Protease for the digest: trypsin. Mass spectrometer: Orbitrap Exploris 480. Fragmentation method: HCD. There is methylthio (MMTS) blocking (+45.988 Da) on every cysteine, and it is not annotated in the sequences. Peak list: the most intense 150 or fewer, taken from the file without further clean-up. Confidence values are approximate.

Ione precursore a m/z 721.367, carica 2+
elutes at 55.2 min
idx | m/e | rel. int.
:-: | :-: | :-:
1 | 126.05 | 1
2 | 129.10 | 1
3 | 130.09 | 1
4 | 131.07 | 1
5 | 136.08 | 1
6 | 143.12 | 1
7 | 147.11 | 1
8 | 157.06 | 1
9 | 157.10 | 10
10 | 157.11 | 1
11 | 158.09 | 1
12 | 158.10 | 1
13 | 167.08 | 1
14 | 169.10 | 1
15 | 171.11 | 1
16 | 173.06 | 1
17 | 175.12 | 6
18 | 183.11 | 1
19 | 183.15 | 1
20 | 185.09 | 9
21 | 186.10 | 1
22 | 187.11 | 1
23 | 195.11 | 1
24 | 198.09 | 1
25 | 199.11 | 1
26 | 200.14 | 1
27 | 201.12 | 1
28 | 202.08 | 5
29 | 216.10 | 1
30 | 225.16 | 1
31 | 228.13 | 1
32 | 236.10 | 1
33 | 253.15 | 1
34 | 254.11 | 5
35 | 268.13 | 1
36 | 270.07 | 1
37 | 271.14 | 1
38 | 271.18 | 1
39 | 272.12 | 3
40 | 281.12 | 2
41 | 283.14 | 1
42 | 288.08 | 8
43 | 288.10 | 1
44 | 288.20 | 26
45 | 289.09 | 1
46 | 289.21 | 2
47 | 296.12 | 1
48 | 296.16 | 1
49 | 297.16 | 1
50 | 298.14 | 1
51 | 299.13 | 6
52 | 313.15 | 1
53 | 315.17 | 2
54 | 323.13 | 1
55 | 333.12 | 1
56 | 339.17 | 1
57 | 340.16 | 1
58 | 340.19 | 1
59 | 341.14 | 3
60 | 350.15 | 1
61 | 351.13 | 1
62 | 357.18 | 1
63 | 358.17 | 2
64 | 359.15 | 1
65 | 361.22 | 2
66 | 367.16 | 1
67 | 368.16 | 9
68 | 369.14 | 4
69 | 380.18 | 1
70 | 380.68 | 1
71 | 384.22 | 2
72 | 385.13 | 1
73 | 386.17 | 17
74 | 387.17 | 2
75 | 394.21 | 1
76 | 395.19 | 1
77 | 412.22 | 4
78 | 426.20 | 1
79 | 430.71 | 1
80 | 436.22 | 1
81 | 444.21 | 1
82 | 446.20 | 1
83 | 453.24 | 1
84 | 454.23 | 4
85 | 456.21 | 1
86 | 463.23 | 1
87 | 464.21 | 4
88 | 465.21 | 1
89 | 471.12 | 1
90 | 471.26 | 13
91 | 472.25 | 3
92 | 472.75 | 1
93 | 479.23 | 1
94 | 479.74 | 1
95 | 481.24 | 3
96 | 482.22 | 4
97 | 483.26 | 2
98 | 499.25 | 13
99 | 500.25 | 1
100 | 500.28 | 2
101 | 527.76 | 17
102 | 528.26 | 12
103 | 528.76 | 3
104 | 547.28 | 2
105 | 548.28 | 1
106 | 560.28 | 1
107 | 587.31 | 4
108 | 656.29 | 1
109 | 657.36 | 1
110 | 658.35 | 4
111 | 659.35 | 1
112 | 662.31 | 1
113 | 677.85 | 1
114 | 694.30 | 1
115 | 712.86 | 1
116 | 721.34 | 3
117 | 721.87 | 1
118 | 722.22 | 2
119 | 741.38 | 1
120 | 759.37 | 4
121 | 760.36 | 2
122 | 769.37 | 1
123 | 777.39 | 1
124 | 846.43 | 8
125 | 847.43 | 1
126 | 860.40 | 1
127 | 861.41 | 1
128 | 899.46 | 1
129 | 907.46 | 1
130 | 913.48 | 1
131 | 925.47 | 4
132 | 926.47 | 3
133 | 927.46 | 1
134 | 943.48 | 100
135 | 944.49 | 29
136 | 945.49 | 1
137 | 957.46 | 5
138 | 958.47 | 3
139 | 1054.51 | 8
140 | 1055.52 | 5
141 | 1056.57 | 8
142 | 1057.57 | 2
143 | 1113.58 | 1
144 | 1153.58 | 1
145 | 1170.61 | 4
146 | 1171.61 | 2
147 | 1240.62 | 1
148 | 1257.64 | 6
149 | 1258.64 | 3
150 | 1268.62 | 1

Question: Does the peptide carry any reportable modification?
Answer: None.

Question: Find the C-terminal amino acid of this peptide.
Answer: Arginine, R.

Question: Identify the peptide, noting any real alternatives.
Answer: SPSNLPSTASPDLR
Probability: 99%

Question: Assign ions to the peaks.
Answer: 943.48 y(9), 944.49 y(9) 13C, 288.20 y(2), 386.17 b(4), 471.26 a(5), 499.25 b(5), 157.10 a(2), 185.09 b(2), 368.16 b(4)-H2O, 846.43 y(8), 1056.57 y(10), 1257.64 y(12), 175.12 y(1), 299.13 int. PSN, 254.11 b(3)-H2O, 202.08 int. SN, 482.22 b(5)-NH3, 658.35 y(6), 925.47 y(9)-H2O, 587.31 y(5), 412.22 int. PSNL, 1170.61 y(11), 369.14 b(4)-NH3, 481.24 b(5)-H2O, 1258.64 y(12) 13C, 472.25 y(9)++, 272.12 b(3), 1171.61 y(11) 13C, 1057.57 y(10) 13C, 358.17 a(4), 281.12 int. PSN-H2O, 500.28 y(4), 315.17 int. SNL, 289.21 y(2) 13C, 483.26 y(4)-NH3, 387.17 b(4) 13C, 847.43 y(8) 13C, 228.13 int. NL, 500.25 b(5) 13C, 659.35 y(6) 13C, 297.16 int. SNL-H2O, 200.14 int. NL-CO, 444.21 int. PSTAS, 167.08 b(2)-H2O, 1240.62 y(12)-NH3, 712.86 prec-NH3++, 271.18 y(2)-NH3, 472.75 y(9)++ 13C, 945.49 y(9) 13C2, 1153.58 y(11)-NH3, 677.85 y(13)++, 357.18 int. PSTA, 158.09 y(1)-NH3, 186.10 b(2) 13C, 158.10 a(2) 13C

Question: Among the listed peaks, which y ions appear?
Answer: y1, y2, y4, y5, y6, y8, y9, y10, y11, y12 and y13.

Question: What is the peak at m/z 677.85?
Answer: The annotation at m/z 677.85 is y(13)++, which stands for the last 13 residues (PSNLPSTASPDLR), charge 2+.

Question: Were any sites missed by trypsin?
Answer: There are none.

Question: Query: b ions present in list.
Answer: b2, b3, b4 and b5.